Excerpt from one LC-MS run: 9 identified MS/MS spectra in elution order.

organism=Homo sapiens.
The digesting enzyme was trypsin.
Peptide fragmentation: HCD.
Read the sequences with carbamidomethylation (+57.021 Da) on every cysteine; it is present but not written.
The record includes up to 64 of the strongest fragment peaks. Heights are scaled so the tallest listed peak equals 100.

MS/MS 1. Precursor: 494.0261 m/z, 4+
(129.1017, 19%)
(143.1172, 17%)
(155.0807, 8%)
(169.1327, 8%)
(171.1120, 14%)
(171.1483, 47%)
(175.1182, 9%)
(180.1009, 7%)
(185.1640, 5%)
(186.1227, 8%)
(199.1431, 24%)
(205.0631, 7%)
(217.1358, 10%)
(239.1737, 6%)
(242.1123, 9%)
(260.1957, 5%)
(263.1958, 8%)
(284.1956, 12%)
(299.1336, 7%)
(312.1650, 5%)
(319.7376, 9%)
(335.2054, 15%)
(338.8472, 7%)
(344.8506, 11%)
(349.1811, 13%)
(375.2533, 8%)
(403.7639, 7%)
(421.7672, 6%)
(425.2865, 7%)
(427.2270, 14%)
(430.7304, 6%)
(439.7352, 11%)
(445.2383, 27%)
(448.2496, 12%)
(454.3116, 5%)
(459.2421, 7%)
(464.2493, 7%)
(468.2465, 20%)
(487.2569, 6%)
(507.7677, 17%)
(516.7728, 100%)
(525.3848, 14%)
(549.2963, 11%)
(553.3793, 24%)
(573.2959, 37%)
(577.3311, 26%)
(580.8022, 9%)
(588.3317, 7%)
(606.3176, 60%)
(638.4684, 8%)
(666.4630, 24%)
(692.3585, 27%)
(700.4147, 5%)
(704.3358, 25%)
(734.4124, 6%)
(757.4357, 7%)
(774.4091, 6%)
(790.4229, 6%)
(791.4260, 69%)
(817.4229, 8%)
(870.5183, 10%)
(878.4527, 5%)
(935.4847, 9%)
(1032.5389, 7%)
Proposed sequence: LLRAVIM(+15.99)GAPGSGKGTVSSR, probability 99%
Precursor mass error: -6.8 ppm; Share of listed intensity explained: 59%; Bonds covered: 15 of 19; Species: Homo sapiens
Fragment ions: 143.1172: AV-CO internal, 155.0807: PG internal, 171.1120: AV internal, 175.1182: y1, 186.1227: GK internal, 205.0631: M(+15.99)G internal, 242.1123: PGS internal, 284.1956: AVI internal, 299.1336: PGSG internal, 344.8506: y11+++, 349.1811: y3, 427.2270: PGSGK internal, 430.7304: y9-H2O++, 439.7352: y9++, 448.2496: y4, 454.3116: b4, 459.2421: y10-H2O++, 468.2465: y10++, 507.7677: y11-H2O++, 516.7728: y11++, 525.3848: a5, 549.2963: y5, 553.3793: b5, 580.8022: y13++, 606.3176: y6, 638.4684: a6, 666.4630: b6, 734.4124: y7, 774.4091: y8-NH3, 791.4260: y8, 870.5183: b8, 935.4847: y10, 1032.5389: y11

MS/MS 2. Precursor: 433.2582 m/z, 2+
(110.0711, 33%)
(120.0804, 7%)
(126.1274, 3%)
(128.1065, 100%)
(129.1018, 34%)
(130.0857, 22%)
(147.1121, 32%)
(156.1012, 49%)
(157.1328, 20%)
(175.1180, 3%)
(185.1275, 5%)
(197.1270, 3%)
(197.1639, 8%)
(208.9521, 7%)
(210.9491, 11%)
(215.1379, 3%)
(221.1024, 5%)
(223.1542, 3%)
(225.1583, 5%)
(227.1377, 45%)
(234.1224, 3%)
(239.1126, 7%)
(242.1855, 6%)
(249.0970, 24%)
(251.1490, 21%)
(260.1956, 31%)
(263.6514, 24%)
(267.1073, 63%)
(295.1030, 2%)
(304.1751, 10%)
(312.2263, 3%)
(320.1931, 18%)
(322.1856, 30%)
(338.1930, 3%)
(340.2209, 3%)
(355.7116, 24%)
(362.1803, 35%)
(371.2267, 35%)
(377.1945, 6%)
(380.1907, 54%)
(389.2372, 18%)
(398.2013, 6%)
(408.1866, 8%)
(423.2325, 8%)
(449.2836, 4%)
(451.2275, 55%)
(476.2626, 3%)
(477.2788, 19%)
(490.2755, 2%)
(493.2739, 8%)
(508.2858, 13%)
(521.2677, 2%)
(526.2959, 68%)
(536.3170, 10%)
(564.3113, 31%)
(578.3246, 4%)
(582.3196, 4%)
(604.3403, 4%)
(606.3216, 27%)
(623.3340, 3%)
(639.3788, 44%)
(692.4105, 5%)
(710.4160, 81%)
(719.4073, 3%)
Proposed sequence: (+42.01)-LALHELK, probability 99%
Precursor mass error: -5.8 ppm; Share of listed intensity explained: 87%; Bonds covered: 6 of 6; Species: Homo sapiens
Fragment ions: 110.0711: immonium H, 128.1065: a1, 129.1018: y1-H2O, 130.0857: y1-NH3, 147.1121: y1, 156.1012: b1, 157.1328: AL-CO internal, 185.1275: AL internal, 223.1542: LH-CO internal, 227.1377: b2, 239.1126: HE-CO internal, 242.1855: y2-H2O, 249.0970: HE-H2O internal, 251.1490: LH internal, 260.1956: y2, 263.6514: y4++, 267.1073: HE internal, 312.2263: a3, 320.1931: y5++, 322.1856: ALH internal, 340.2209: b3, 355.7116: y6++, 362.1803: LHE-H2O internal, 371.2267: y3-H2O, 380.1907: LHE internal, 389.2372: y3, 449.2836: a4, 451.2275: ALHE internal, 477.2788: b4, 493.2739: LHEL internal, 508.2858: y4-H2O, 526.2959: y4, 578.3246: a5, 606.3216: b5, 639.3788: y5, 692.4105: y6-H2O, 710.4160: y6, 719.4073: b6

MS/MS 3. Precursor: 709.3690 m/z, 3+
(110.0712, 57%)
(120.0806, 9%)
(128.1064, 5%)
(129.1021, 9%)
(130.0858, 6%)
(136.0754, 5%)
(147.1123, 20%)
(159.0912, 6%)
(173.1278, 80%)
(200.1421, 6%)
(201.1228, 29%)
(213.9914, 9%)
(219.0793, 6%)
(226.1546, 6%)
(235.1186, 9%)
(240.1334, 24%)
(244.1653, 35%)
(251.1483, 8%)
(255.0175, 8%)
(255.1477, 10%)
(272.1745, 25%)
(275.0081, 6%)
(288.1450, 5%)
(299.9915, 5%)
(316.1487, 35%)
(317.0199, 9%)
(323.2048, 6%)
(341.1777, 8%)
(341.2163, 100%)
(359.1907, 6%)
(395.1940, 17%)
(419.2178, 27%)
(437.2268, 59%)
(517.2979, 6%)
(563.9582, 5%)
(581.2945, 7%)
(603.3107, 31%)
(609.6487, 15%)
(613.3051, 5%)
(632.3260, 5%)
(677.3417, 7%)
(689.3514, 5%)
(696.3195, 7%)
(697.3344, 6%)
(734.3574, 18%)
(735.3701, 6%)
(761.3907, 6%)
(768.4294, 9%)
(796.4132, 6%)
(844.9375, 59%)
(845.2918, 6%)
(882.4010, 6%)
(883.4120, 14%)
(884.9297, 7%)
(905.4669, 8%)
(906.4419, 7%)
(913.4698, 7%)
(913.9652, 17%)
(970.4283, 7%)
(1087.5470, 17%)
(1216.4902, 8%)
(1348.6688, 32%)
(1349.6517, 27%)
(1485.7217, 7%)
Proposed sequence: WIHPASGRVYNIEFNPPK selected as M+1, probability 90%
Share of listed intensity explained: 48%; Bonds covered: 7 of 17; Species: Homo sapiens
Fragment ions: 110.0712: immonium H, 120.0806: immonium F, 129.1021: y1-H2O, 130.0858: y1-NH3, 136.0754: immonium Y, 147.1123: y1, 159.0912: immonium W, 226.1546: y2-H2O, 235.1186: HP internal, 244.1653: y2, 251.1483: IH internal, 272.1745: a2, 323.2048: y3-H2O, 341.2163: y3, 419.2178: b3-H2O, 437.2268: b3, 632.3260: b11-H2O++, 689.3514: b12-NH3++, 796.4132: y14++, 844.9375: y15++, 905.4669: b8, 913.4698: y16++, 913.9652: y16++ isotope

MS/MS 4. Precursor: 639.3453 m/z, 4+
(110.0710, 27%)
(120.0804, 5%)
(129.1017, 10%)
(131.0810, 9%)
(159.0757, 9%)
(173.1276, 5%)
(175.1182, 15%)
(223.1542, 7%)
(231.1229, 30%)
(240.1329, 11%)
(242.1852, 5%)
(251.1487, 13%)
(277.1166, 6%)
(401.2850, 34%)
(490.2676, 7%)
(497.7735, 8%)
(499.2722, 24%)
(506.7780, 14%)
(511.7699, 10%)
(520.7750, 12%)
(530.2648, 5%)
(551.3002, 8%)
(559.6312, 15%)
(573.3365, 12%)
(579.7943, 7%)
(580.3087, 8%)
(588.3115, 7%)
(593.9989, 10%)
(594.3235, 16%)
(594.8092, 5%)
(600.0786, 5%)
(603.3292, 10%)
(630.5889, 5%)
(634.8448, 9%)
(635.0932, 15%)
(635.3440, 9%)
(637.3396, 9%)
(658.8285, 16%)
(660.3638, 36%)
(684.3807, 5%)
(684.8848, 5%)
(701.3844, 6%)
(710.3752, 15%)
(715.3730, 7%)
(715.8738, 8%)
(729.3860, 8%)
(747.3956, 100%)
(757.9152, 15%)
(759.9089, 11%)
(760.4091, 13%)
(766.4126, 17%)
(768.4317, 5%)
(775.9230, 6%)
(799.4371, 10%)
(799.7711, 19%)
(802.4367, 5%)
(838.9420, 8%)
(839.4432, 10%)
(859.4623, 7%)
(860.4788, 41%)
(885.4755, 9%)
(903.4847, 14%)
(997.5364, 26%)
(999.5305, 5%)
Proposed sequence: GTVSSRITTHFELKHLSSGDLLR, probability 99%
Precursor mass error: -5.6 ppm; Share of listed intensity explained: 75%; Bonds covered: 17 of 22; Species: Homo sapiens
Fragment ions: 110.0710: immonium H, 120.0804: immonium F, 131.0810: a2, 159.0757: b2, 175.1182: y1, 223.1542: HL-CO internal, 240.1329: b3-H2O, 242.1852: LK internal, 251.1487: HL internal, 277.1166: FE internal, 401.2850: y3, 490.2676: y9-H2O++, 499.2722: y9++, 511.7699: b10-H2O++, 520.7750: b10++, 551.3002: y14+++, 573.3365: y5, 588.3115: b6, 603.3292: b16+++, 634.8448: precursor-H2O++++, 635.0932: precursor-NH3++++, 635.3440: precursor-NH3++++ isotope, 658.8285: b12++, 660.3638: y6, 684.3807: y12++, 684.8848: y12++ isotope, 701.3844: b7, 715.3730: b13++, 715.8738: b13++ isotope, 729.3860: y7-H2O, 747.3956: y7, 757.9152: y13++, 766.4126: y20+++, 799.4371: y21+++, 799.7711: y21+++ isotope, 802.4367: b8, 838.9420: b15-H2O++, 839.4432: b15-H2O++ isotope, 860.4788: y8, 885.4755: b9-H2O, 903.4847: b9, 997.5364: y9

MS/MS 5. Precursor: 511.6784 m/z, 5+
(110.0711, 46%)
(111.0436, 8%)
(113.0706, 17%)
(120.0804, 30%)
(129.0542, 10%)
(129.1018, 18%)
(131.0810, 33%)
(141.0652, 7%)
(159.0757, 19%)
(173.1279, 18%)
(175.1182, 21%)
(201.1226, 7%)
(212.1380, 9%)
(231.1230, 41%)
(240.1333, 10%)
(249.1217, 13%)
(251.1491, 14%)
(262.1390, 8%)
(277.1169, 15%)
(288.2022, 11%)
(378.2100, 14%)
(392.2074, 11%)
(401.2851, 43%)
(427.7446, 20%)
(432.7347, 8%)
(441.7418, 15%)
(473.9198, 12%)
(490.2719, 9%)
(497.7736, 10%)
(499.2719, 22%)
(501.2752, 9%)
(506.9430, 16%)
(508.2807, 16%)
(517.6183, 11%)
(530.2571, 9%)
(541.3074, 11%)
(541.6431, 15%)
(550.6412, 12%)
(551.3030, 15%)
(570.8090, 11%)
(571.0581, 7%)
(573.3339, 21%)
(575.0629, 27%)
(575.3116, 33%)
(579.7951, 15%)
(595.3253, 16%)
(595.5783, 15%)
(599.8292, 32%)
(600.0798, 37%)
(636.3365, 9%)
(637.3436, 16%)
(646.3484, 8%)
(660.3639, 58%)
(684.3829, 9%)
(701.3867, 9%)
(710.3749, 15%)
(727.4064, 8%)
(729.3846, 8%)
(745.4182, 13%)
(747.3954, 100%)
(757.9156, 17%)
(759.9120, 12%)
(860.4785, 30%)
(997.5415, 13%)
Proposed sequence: GTVSSRITTHFELKHLSSGDLLR, probability 99%
Precursor mass error: -4.2 ppm; Share of listed intensity explained: 51%; Bonds covered: 13 of 22; Species: Homo sapiens
Fragment ions: 110.0711: immonium H, 120.0804: immonium F, 131.0810: a2, 141.0652: b2-H2O, 159.0757: b2, 173.1279: TV-CO internal, 175.1182: y1, 201.1226: TV internal, 240.1333: b3-H2O, 249.1217: FE-CO internal, 251.1491: HL internal, 277.1169: FE internal, 288.2022: y2, 401.2851: y3, 490.2719: y9-H2O++, 499.2719: y9++, 551.3030: y14+++, 573.3339: y5, 660.3639: y6, 684.3829: y12++, 701.3867: b7, 729.3846: y7-H2O, 747.3954: y7, 757.9156: y13++, 860.4785: y8, 997.5415: y9

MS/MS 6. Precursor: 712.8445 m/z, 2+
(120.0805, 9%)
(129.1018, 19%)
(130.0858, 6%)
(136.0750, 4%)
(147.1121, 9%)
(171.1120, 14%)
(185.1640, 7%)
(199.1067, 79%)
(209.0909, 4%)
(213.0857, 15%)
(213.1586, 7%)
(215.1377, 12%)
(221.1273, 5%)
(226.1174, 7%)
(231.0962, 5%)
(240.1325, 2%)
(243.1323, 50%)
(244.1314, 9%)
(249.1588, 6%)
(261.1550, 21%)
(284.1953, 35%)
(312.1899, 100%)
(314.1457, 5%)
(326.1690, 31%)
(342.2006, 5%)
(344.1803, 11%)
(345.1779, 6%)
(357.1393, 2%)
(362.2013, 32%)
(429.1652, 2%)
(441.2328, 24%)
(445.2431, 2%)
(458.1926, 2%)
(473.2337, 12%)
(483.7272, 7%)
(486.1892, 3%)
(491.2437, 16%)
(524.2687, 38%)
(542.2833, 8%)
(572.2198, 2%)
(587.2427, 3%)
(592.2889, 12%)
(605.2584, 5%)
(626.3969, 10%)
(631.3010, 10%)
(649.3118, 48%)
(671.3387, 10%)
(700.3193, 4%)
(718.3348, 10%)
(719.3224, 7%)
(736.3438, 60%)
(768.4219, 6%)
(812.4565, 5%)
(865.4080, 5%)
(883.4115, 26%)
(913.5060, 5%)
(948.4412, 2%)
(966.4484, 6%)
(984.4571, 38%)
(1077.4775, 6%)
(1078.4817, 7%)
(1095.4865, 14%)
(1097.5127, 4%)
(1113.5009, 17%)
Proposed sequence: (+42.01)-GVLETFSGTETNK, probability 99%
Precursor mass error: -6.1 ppm; Share of listed intensity explained: 89%; Bonds covered: 11 of 12; Species: Homo sapiens
Fragment ions: 120.0805: immonium F, 129.1018: y1-H2O, 130.0858: y1-NH3, 147.1121: y1, 171.1120: a2, 185.1640: VL-CO internal, 199.1067: b2, 213.0857: ET-H2O internal, 213.1586: VL internal, 215.1377: LE-CO internal, 231.0962: ET internal, 243.1323: LE internal, 244.1314: y2-NH3, 261.1550: y2, 284.1953: a3, 312.1899: b3, 326.1690: LET-H2O internal, 342.2006: VLE internal, 344.1803: LET internal, 345.1779: y3-NH3, 362.2013: y3, 441.2328: b4, 473.2337: y4-H2O, 483.7272: y9-H2O++, 491.2437: y4, 524.2687: b5-H2O, 542.2833: b5, 592.2889: y5, 631.3010: y6-H2O, 649.3118: y6, 671.3387: b6-H2O, 718.3348: y7-H2O, 719.3224: y7-NH3, 736.3438: y7, 865.4080: y8-H2O, 883.4115: y8, 966.4484: y9-H2O, 984.4571: y9, 1095.4865: y10-H2O, 1113.5009: y10

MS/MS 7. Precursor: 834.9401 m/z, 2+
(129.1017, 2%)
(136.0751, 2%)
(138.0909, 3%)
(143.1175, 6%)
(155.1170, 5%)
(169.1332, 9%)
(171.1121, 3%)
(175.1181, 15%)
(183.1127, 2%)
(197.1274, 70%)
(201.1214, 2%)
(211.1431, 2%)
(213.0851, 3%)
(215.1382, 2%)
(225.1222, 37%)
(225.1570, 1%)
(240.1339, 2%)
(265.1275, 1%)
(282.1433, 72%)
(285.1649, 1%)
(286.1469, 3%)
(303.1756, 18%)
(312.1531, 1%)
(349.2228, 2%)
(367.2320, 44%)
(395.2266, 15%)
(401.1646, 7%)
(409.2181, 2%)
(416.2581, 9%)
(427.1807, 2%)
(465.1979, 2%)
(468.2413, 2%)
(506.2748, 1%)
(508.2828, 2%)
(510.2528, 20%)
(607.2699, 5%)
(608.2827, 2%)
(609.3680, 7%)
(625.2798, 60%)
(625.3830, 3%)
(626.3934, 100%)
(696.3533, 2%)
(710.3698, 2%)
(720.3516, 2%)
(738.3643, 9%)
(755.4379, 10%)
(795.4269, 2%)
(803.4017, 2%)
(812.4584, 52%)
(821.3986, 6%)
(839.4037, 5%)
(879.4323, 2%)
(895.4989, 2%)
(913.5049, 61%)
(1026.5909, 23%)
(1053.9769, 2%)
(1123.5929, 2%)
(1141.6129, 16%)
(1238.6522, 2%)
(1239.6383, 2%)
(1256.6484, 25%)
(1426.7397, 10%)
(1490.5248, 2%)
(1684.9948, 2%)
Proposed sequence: (+42.01)-TVGIDDLTGEPLIQR, probability 99%
Precursor mass error: -4.4 ppm; Share of listed intensity explained: 75%; Bonds covered: 11 of 14; Species: Homo sapiens
Fragment ions: 143.1175: GI-CO internal, 171.1121: GI internal, 175.1181: y1, 211.1431: PL internal, 215.1382: a2, 225.1222: b2-H2O, 282.1433: b3-H2O, 285.1649: y2-H2O, 286.1469: y2-NH3, 303.1756: y2, 395.2266: b4-H2O, 401.1646: GIDD internal, 416.2581: y3, 510.2528: b5-H2O, 609.3680: y5-NH3, 625.2798: b6-H2O, 626.3934: y5, 738.3643: b7-H2O, 755.4379: y6, 795.4269: y7-NH3, 812.4584: y7, 839.4037: b8-H2O, 895.4989: y8-H2O, 913.5049: y8, 1026.5909: y9, 1123.5929: y10-H2O, 1141.6129: y10, 1256.6484: y11, 1426.7397: y13

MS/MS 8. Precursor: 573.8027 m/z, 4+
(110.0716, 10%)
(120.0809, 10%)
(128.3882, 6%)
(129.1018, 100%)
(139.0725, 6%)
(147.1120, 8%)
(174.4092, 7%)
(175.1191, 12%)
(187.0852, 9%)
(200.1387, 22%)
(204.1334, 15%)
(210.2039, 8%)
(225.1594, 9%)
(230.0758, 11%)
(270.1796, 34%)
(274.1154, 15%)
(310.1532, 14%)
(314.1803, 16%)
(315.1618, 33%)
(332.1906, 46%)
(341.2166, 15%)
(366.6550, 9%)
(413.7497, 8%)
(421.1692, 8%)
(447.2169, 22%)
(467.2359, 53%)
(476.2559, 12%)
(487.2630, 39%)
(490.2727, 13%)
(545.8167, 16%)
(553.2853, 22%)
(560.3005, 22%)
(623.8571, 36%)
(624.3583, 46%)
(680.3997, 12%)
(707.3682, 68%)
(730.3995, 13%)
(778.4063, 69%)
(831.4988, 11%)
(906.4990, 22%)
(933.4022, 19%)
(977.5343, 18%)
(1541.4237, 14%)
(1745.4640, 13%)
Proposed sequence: DNM(+15.99)LRGTEIGVLAKAFIDQGK, probability 99%
Precursor mass error: -5.5 ppm; Share of listed intensity explained: 68%; Bonds covered: 13 of 20; Species: Homo sapiens
Fragment ions: 120.0809: immonium F, 129.1018: y1-H2O, 147.1120: y1, 200.1387: AK internal, 204.1334: y2, 230.0758: b2, 270.1796: IGV internal, 314.1803: y3-H2O, 315.1618: y3-NH3, 332.1906: y3, 341.2166: GVLA internal, 447.2169: y4, 545.8167: y10++, 560.3005: y5, 623.8571: y12++, 624.3583: y12++ isotope, 680.3997: y13++, 707.3682: y6, 778.4063: y7, 906.4990: y8, 933.4022: b8, 977.5343: y9

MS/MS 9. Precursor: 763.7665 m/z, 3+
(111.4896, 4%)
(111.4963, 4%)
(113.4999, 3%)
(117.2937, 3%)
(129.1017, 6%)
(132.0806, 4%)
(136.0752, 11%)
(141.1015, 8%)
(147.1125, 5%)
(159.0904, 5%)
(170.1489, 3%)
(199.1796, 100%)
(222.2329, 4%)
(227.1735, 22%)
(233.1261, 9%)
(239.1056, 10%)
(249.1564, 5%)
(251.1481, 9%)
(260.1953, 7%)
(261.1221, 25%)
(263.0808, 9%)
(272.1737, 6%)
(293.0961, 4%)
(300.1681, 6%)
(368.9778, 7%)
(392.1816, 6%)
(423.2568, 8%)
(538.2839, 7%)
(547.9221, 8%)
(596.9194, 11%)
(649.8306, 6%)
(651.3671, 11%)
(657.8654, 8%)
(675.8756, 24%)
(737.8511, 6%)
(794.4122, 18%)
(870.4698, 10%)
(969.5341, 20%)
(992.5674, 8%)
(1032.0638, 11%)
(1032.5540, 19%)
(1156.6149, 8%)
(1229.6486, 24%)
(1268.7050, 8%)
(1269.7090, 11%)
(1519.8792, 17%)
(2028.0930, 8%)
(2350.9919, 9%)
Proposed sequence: IITSQNIHLLYLDLLDYLK selected as M+1, probability 90%
Share of listed intensity explained: 38%; Bonds covered: 8 of 18; Species: Homo sapiens
Fragment ions: 129.1017: y1-H2O, 136.0752: immonium Y, 147.1125: y1, 199.1796: a2, 227.1735: b2, 260.1953: y2, 392.1816: YLD internal, 423.2568: y3, 538.2839: y4, 651.3671: y5, 992.5674: y8, 1268.7050: y10, 1269.7090: y10 isotope